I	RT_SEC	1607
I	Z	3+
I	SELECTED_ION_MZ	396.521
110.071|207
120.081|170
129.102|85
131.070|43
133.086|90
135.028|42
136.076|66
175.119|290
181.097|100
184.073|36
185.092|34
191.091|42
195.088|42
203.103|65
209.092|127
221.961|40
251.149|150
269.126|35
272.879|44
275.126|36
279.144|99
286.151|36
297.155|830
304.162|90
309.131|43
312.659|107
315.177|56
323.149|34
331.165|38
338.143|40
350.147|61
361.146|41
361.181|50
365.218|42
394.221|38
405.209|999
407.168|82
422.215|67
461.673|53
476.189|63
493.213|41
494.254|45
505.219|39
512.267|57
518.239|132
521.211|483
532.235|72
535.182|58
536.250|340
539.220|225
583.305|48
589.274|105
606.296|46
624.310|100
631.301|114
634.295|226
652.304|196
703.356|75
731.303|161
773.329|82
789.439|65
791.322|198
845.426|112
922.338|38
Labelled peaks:
* 110.071 = imm. H
* 175.119 = y1
* 195.088 = internal-HG
* 203.103 = a2
* 286.151 = y2-H2O
* 304.162 = y2
* 309.131 = internal-HGN
* 350.147 = b3-H2O
* 405.209 = y3
* 407.168 = b4-H2O
* 422.215 = internal-HGNL
* 518.239 = y4-H2O
* 521.211 = b5-H2O
* 536.250 = y4
* 539.220 = b5
* 624.310 = a6
* 634.295 = b6-H2O
* 652.304 = b6
Top hit: ETHGNLMTER
Confidence: very strong, 99%
Modifications: none; Chemical formula: C47H78N16O18S; Monoisotopic mass: 1186.5401 Da; Bonds covered: 5 of 9; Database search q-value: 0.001; From protein: Nucleoporin NUP188 (NUP188, Q5SRE5); Protein positions: 189-198; Precursor neutral mass: 1186.541 Da

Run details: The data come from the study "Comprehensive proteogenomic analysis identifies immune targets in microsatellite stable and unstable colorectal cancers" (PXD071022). Taxonomy: Homo sapiens. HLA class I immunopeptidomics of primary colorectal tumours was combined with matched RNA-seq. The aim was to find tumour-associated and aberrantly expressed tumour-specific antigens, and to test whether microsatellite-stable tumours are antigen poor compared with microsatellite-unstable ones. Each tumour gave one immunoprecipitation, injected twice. The peptides went into the measurement without being digested by a protease. Instrument | Orbitrap Ascend.